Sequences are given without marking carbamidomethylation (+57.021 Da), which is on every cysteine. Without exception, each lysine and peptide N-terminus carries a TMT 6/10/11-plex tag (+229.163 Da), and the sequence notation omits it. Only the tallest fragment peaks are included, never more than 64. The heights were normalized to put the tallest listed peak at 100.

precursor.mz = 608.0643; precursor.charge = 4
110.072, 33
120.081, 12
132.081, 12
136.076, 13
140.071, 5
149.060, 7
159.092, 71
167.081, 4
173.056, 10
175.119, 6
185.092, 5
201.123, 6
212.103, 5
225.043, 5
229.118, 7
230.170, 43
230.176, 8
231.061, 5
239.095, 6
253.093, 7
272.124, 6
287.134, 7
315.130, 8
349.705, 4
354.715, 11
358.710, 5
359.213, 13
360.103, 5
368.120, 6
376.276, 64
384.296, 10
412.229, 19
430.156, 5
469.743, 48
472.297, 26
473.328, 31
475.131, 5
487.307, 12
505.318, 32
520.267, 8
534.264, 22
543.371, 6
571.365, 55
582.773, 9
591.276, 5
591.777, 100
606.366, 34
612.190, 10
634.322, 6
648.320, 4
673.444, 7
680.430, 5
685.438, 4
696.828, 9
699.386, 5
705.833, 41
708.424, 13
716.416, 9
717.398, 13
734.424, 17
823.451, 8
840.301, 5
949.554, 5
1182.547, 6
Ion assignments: 376.276 (y1 +K), 505.318 (y2 +E), 606.366 (y3 +T), 734.424 (y4 +Q), 359.213 (b1 +E), 472.297 (b2 +L), 571.365 (b3 +V), 708.424 (b4 +H), 354.715 (b4^2), 823.451 (b5 +D), 412.229 (b5^2), 469.743 (b6^2 +D), 534.264 (b7^2 +E), 1182.547 (b8 +D), 591.777 (b8^2), 648.320 (b9^2 +I), 705.833 (b10^2 +D), 487.307 (y2-H2O), 716.416 (y4-H2O), 717.398 (y4-NH3), 358.710 (y4-H2O^2), 582.773 (b8-H2O^2), 696.828 (b10-H2O^2), 543.371 (a3), 680.430 (a4), 201.123 (internal DI-CO), 229.118 (internal DI), 231.061 (internal DD), 253.093 (internal HD), 360.103 (internal DDE), 368.120 (internal HDD), 475.131 (internal DDED), 110.072 (Imm-H), 159.092 (Imm-W), 230.170 (whole tag)
Best candidate: ELVHDDEDIDWVQTEK
Probability: 99%
Chemical formula: C101[13C]8H167N23[15N]2O37; Error: +4.8 ppm; Explained intensity: 77%; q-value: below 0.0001; From protein: Protein kinase C zeta type (PRKCZ, Q05513); Residues: 286-301; Observed mass: 2428.228 Da; Order taken from the database: W11-V12

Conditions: The sample was prepared from Homo sapiens. Sample details: run type: fraction series; material: cells; fraction: 2. Digestion was done with trypsin. Mass spectrometer Q Exactive HF, fragmentation HCD.